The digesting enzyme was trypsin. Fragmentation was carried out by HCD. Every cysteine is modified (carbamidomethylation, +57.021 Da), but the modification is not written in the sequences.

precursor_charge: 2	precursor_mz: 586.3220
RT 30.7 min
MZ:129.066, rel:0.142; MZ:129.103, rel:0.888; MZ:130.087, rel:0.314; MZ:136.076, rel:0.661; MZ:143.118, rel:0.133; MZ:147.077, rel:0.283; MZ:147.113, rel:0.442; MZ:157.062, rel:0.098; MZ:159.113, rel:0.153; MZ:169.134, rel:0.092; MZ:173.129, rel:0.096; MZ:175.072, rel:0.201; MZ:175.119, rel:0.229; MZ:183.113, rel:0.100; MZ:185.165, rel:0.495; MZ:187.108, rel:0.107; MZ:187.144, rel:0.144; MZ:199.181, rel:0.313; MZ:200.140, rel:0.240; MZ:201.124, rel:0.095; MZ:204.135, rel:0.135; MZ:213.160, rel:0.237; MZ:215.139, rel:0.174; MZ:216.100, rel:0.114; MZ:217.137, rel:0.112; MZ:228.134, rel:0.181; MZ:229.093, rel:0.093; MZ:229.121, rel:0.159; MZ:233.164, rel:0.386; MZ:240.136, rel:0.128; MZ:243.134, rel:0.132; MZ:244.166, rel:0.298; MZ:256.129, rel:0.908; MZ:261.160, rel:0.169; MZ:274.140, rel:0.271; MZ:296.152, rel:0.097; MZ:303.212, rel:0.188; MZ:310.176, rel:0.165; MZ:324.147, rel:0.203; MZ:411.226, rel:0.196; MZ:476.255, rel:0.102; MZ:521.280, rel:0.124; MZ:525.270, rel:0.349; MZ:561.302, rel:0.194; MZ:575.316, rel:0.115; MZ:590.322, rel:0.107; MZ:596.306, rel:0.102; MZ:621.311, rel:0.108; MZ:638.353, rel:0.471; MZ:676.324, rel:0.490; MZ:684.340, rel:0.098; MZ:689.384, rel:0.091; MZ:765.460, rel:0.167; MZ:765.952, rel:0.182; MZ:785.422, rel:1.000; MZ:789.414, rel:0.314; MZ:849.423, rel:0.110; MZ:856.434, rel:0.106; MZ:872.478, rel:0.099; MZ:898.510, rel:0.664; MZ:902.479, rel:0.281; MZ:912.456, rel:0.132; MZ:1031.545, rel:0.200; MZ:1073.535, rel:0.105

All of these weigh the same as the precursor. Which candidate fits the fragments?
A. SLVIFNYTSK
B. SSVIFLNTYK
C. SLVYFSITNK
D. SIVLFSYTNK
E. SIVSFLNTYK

Choice B, SSVIFLNTYK. Matched ions (b and y): 2 for A, 9 for B, 3 for C, 4 for D and 7 for E.

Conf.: confident
Fragment matches: [(129.103, "y1-H2O"), (130.087, "y1-NH3"), (136.076, "imm(Y)"), (147.077, "a2"), (147.113, "y1"), (157.062, "b2-H2O"), (175.072, "b2"), (256.129, "b3-H2O"), (274.140, "b3"), (310.176, "y2"), (411.226, "y3"), (476.255, "int. FLNT"), (525.270, "y4"), (638.353, "y5"), (785.422, "y6"), (898.510, "y7")]